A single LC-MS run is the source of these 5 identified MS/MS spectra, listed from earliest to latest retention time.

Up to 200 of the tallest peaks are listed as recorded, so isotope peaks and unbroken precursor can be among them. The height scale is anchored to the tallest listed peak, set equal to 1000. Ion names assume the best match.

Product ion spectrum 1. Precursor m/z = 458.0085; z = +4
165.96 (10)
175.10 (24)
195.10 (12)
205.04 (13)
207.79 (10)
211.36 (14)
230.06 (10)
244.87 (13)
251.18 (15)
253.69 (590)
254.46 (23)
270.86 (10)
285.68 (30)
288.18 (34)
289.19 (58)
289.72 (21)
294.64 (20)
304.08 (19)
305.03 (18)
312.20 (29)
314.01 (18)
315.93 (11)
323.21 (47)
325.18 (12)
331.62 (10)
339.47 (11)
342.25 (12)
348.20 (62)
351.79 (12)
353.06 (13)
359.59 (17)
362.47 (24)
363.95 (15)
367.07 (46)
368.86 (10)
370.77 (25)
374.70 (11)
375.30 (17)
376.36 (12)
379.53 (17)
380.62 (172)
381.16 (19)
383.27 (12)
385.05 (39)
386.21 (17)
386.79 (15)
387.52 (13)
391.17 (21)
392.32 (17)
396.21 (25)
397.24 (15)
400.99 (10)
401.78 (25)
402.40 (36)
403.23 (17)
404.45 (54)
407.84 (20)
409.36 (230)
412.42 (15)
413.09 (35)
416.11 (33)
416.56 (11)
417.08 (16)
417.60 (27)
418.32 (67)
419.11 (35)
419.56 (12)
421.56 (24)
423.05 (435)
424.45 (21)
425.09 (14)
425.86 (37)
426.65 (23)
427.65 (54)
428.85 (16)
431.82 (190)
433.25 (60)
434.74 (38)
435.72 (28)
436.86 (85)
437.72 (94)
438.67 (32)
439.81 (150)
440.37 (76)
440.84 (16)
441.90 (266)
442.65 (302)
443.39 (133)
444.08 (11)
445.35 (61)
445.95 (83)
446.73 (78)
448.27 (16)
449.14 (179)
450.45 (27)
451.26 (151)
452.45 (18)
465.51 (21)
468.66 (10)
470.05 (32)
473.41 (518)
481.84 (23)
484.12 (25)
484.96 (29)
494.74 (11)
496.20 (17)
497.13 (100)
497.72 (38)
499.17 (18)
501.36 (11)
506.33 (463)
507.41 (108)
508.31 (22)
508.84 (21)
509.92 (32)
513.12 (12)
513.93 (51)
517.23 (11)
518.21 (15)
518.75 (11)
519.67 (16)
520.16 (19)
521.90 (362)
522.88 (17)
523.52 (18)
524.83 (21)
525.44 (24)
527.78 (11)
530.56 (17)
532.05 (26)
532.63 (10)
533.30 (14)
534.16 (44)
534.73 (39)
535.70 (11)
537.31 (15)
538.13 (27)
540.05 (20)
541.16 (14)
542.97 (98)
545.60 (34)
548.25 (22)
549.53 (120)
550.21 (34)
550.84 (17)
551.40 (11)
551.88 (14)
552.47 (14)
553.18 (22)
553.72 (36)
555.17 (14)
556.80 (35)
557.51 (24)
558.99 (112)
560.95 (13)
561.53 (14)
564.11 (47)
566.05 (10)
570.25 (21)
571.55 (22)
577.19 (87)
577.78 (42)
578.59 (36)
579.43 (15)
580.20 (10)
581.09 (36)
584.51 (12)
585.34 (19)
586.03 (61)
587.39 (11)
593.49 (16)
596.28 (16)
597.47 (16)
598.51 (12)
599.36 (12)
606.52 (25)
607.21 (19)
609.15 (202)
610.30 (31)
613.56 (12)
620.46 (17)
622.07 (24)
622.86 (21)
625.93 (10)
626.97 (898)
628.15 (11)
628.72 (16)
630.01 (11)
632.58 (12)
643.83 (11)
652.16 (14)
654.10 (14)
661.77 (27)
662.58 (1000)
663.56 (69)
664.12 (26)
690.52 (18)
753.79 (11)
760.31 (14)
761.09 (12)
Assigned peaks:
175.10,y1
253.69,y4 2+
312.20,y2
409.36,y3
442.65,y8 2+
473.41,b6 2+
506.33,y4
507.41,y4 M+1
521.90,b7 2+
577.19,y5
626.97,b9 2+
662.58,b10 2+
Candidates:
1. (+304.21)-GRPSQDPPLAPPHR (very strong)
Modifications: a TMTpro tag on the N-terminus | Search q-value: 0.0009 | Source protein: Lysine-specific demethylase 9 (Rsbn1, Q80T69) | Residues: 100-113 | Organism: Mus musculus | Precursor neutral mass: 1828.005 Da

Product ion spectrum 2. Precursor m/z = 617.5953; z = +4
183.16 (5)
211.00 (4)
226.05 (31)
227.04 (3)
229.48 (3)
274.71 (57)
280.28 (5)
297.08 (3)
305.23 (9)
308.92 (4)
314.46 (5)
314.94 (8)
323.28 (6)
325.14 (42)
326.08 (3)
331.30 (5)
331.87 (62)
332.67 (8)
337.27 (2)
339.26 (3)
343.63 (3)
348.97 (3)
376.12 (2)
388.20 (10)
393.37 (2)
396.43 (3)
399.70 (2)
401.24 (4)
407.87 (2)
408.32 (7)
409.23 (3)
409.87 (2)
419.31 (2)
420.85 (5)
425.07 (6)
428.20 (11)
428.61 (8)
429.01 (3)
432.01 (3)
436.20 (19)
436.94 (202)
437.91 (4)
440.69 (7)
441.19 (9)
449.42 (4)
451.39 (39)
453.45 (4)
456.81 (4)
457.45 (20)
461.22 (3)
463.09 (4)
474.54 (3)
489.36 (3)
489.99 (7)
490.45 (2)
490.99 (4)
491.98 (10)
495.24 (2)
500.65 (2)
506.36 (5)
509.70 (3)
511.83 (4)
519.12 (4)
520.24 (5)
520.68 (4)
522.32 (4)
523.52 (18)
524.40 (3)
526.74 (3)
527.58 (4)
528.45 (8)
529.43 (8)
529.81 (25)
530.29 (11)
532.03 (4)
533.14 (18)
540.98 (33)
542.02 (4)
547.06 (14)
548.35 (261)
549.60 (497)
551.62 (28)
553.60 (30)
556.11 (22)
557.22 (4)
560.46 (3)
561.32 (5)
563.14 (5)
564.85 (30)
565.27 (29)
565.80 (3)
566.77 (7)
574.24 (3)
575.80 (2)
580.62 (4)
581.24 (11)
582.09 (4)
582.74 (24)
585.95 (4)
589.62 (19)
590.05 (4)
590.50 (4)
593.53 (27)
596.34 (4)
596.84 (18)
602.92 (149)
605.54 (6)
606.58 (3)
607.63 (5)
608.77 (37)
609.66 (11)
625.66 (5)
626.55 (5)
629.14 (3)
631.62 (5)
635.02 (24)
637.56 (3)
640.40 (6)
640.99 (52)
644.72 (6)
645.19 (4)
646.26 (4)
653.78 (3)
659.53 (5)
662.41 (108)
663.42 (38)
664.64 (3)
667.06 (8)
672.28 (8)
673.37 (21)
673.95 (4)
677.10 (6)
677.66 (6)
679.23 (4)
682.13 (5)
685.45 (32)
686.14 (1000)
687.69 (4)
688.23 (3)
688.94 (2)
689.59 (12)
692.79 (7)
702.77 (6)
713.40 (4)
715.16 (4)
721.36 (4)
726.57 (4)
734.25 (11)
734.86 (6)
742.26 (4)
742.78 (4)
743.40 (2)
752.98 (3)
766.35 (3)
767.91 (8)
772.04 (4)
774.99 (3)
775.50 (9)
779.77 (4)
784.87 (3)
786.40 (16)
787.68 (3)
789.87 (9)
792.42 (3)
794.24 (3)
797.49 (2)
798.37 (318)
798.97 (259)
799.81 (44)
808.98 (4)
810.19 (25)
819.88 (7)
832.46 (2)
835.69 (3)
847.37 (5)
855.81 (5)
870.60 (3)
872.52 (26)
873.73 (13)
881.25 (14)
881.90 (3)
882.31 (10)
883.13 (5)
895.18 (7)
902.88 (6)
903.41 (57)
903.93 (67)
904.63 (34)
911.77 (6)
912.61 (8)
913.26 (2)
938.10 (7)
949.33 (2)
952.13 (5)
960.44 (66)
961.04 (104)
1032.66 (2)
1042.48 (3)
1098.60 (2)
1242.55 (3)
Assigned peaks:
274.71,y2 2+
331.87,y3 2+
436.94,y5 2+
451.39,y1
529.81,y9 3+
548.35,y2
549.60,y7 2+
553.60,y10 3+
602.92,b14 3+
662.41,y3
663.42,y3 M+1
686.14,b10 2+
798.37,b12 2+
810.19,b7
872.52,y5
903.41,b14 2+
960.44,b15 2+
Candidates:
1. (+42.01)-ASDHQTQAGK(+304.21)PQPLNPK(+304.21) (very strong)
Modifications: acetylation on the N-terminus, a TMTpro tag on K10 and a TMTpro tag on K17 | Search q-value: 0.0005 | Source protein: Beta-crystallin B2 (Crybb2, P62696) | Residues: 2-18 | Organism: Mus musculus | Precursor neutral mass: 2466.352 Da

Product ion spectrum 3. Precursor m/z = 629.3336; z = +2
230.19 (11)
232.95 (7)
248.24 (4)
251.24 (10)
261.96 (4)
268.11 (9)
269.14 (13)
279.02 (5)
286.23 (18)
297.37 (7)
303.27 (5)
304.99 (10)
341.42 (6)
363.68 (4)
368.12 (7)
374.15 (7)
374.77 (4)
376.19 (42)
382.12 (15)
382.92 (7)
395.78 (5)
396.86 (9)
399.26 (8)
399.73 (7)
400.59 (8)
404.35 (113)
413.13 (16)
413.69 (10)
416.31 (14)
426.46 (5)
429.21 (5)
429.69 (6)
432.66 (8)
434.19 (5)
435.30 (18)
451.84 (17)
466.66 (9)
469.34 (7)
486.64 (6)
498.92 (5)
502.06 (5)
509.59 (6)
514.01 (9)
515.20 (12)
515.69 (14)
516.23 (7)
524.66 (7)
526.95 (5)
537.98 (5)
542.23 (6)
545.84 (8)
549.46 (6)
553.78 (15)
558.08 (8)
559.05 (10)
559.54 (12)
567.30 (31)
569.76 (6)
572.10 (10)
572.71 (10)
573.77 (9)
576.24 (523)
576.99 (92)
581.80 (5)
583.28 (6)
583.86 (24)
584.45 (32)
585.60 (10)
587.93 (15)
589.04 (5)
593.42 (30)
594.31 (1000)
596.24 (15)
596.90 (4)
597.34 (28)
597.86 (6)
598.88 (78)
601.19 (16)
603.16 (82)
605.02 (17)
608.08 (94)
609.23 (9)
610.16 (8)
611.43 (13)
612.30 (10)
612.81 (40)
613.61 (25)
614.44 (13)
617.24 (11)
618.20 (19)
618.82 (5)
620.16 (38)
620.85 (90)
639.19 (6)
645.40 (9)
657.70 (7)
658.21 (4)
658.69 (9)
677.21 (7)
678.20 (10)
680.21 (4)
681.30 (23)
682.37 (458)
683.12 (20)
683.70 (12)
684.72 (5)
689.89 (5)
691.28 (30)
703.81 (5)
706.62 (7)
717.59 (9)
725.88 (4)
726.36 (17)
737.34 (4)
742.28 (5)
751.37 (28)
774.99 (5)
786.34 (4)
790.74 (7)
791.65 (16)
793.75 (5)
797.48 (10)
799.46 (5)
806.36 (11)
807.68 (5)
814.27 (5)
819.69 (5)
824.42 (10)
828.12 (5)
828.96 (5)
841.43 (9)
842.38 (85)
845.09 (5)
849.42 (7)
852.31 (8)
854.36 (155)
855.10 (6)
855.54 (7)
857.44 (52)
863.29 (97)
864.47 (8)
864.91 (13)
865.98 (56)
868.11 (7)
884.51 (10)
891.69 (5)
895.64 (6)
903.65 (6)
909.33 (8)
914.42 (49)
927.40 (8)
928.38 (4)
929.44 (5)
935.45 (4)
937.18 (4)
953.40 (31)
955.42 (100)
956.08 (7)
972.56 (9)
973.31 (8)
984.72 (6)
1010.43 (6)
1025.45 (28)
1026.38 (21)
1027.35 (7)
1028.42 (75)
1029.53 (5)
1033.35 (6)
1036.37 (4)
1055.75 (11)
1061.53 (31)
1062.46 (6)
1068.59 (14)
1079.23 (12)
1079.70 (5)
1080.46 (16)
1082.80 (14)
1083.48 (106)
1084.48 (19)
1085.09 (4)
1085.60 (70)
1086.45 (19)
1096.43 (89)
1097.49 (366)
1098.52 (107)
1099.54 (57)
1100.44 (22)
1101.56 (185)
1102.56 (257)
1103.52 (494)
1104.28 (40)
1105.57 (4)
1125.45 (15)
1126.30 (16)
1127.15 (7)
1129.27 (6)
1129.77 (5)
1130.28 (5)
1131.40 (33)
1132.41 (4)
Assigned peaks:
376.19,a1
404.35,b1
567.30,b2
576.24,y4
682.37,b3
691.28,y5
842.38,b4
854.36,y6
955.42,b5
1083.48,b6
1084.48,b6 M+1
Candidates:
1. (+304.21)-VYDC(+57.02)LQR (very strong)
Modifications: a TMTpro tag on the N-terminus and carbamidomethylation on C4 | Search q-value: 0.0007 | Source protein: MAGUK p55 subfamily member 4 (Mpp4, Q6P7F1) | Residues: 67-73 | Organism: Mus musculus | Precursor neutral mass: 1256.653 Da

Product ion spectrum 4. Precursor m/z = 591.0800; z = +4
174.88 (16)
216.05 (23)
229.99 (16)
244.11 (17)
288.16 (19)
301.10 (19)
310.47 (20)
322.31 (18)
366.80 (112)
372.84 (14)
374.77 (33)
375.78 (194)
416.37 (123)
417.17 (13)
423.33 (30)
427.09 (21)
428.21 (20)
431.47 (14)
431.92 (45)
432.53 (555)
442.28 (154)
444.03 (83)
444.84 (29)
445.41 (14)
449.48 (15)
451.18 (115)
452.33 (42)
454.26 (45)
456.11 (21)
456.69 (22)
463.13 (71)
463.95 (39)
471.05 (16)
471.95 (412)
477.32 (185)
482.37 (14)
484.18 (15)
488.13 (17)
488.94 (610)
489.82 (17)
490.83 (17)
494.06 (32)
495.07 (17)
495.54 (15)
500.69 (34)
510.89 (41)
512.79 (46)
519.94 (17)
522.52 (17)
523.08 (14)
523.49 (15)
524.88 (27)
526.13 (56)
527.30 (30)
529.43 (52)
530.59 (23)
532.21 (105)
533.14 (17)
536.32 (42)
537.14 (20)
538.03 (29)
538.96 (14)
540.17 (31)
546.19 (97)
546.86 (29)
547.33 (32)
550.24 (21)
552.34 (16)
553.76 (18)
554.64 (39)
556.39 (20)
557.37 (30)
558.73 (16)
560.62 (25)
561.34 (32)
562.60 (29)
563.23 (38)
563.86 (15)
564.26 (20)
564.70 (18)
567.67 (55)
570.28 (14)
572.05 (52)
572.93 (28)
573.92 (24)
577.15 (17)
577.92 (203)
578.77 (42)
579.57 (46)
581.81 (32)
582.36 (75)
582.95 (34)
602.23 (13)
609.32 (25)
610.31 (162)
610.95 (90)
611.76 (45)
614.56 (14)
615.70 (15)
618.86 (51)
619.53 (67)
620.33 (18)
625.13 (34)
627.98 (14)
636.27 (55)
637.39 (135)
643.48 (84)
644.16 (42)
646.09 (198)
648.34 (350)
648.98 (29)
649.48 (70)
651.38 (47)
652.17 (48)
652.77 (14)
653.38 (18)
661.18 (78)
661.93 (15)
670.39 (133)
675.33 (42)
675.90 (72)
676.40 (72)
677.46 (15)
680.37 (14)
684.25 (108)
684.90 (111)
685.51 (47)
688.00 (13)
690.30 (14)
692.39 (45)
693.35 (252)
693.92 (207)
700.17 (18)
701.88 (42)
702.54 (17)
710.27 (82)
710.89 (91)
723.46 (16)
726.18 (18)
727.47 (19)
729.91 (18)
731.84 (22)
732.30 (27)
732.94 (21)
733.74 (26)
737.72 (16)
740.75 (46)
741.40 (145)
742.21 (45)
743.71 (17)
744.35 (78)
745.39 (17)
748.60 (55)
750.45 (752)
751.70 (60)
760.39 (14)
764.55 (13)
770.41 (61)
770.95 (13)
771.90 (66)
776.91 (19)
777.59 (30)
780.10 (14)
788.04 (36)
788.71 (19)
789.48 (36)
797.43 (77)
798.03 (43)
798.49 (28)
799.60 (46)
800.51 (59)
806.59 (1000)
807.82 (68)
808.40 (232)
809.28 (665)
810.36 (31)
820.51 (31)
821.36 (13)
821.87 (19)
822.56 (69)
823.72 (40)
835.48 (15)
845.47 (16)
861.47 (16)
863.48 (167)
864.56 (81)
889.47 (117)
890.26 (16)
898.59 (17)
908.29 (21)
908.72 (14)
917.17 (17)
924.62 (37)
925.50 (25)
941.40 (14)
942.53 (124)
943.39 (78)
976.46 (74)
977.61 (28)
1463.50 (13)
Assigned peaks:
375.78,b5 2+
416.37,y3
432.53,b6 2+
471.95,y8 2+
488.94,b7 2+
529.43,y4
530.59,y4 M+1
532.21,b3-H2O
533.14,b3-H2O M+1
536.32,y9 2+
550.24,b3
610.31,b9 2+
637.39,b4
643.48,y5
646.09,b10 2+
684.25,y12-H2O 2+
693.35,y12 2+
710.27,b11 2+
744.35,y6
745.39,y6 M+1
750.45,b5
806.59,y14 2+
809.28,b13 2+
863.48,b6
864.56,b6 M+1
942.53,y8
943.39,y8 M+1
Candidates:
1. (+304.21)-ASSSILINEAEPTTNIQIR (very strong)
Modifications: a TMTpro tag on the N-terminus | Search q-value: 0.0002 | Source protein: NSFL1 cofactor p47 (Nsfl1c, Q9CZ44) | Residues: 283-301 | Organism: Mus musculus | Precursor neutral mass: 2360.291 Da

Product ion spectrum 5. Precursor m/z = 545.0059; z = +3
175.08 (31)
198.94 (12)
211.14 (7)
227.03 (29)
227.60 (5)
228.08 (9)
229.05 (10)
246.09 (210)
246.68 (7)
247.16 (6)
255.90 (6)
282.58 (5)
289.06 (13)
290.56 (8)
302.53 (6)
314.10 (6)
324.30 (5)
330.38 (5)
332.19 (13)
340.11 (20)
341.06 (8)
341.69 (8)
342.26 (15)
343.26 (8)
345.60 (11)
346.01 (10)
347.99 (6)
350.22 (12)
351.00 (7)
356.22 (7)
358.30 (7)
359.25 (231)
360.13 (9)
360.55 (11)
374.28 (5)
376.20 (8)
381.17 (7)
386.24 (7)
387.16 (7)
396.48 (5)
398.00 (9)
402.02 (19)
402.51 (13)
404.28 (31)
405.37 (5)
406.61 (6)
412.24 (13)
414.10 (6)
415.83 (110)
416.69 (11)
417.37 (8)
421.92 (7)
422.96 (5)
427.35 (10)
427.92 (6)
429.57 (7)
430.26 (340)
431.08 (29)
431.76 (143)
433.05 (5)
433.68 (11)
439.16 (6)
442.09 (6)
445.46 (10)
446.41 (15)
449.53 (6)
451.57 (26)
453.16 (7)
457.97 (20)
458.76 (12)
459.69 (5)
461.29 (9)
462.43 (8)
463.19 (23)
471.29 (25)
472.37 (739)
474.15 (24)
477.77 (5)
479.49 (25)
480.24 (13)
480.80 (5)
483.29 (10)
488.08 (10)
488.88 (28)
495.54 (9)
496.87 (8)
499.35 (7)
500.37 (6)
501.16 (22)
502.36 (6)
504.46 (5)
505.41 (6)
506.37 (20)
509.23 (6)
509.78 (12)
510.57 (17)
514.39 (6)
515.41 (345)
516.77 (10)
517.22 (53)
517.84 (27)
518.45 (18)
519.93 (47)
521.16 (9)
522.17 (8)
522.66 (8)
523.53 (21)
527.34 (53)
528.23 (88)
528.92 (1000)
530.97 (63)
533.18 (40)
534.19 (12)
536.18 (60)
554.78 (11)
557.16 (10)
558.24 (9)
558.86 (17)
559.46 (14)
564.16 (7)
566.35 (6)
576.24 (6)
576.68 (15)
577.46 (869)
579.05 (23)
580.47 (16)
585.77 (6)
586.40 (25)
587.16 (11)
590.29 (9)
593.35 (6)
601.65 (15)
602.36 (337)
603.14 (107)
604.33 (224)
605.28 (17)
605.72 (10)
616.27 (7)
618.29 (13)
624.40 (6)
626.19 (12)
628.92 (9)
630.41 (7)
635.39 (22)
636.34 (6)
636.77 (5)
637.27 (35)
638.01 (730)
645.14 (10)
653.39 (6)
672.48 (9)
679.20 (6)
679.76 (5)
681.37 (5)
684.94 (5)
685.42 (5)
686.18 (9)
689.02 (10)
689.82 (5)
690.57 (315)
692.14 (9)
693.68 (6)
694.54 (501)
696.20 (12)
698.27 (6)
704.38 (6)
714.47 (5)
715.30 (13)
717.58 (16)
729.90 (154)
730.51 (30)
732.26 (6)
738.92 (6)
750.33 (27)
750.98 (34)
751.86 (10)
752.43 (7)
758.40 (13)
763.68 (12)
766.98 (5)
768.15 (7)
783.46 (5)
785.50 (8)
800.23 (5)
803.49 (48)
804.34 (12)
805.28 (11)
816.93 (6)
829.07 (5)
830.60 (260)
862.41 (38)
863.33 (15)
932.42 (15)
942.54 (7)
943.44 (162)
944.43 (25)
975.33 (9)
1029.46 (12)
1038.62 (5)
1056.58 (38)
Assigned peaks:
175.08,y1
246.09,y2
359.25,y3
360.13,y3 M+1
404.28,b1
405.37,b1 M+1
415.83,b5 2+
430.26,y4
431.08,y4 M+1
472.37,b6 2+
515.41,y9 2+
517.22,b2
519.93,b7-H2O 2+
528.92,b7 2+
577.46,y5
586.40,b3-H2O
602.36,b8 2+
604.33,b3
605.28,b3 M+1
638.01,b9 2+
690.57,y6
694.54,b10 2+
729.90,b11 2+
803.49,y7
804.34,y7 M+1
830.60,b5
943.44,b6
944.43,b6 M+1
1056.58,b7
Candidates:
1. (+304.21)-VLSPELLFALAR (very strong)
Modifications: a TMTpro tag on the N-terminus | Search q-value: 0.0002 | Source protein: Fucose mutarotase (Fuom, Q8R2K1) | Residues: 10-21 | Organism: Mus musculus | Precursor neutral mass: 1631.996 Da

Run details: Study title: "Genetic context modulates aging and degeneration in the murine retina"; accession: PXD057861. The sample derives from Mus musculus. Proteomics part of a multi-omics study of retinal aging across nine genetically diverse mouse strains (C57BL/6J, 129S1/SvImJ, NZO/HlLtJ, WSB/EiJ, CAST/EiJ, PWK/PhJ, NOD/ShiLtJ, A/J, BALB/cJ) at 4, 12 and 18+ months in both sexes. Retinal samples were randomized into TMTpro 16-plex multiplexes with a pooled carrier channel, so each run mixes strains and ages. The digesting enzyme was trypsin. Spectra from Orbitrap Eclipse, fragmentation method CID. Fragment masses are of low resolution, good to about 0.5 m/z.